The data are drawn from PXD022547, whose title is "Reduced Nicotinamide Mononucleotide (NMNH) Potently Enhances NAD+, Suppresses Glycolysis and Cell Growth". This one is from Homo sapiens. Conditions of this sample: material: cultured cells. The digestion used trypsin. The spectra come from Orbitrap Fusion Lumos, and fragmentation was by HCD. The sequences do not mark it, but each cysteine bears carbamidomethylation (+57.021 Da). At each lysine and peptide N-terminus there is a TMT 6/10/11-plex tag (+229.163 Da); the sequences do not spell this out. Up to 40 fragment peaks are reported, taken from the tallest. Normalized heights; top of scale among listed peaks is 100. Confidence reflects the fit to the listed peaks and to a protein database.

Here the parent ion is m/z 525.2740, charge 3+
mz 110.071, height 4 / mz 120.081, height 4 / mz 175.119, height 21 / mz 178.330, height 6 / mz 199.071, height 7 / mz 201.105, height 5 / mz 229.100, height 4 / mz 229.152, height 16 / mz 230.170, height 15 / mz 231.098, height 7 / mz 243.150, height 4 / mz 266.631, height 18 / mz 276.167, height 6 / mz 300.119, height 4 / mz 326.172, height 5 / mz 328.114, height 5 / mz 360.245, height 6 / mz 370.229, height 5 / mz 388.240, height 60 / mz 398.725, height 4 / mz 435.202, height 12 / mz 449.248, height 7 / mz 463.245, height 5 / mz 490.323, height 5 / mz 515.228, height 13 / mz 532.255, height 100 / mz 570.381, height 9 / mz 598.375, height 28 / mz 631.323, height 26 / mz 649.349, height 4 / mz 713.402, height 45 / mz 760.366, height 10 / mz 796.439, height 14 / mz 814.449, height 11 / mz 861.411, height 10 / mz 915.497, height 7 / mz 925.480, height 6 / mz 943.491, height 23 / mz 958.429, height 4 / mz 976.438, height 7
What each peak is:
532.255,y4
388.240,b2
713.402,b5
598.375,b4
631.323,y5
943.491,b7
175.119,y1
266.631,y4²⁺
230.170,cleaved tag
796.439,b6-H2O
515.228,y4-NH3
435.202,y3
814.449,b6
760.366,y6
861.411,y7
570.381,a4
976.438,y8
915.497,a7
231.098,int(TE)
925.480,b7-H2O
360.245,a2
201.105,int(PM-CO)
370.229,b2-H2O
326.172,int(PLD)
958.429,y8-H2O
229.100,int(PM)
Peptide: GTPLDTEVPMER
How sure: very strong
Next best: none in contention
Elemental formula: C64[13C]4H113N16[15N]O23S; Calculated mass: 1572.8020 Da; Backbone bonds with an ion: 8 of 11; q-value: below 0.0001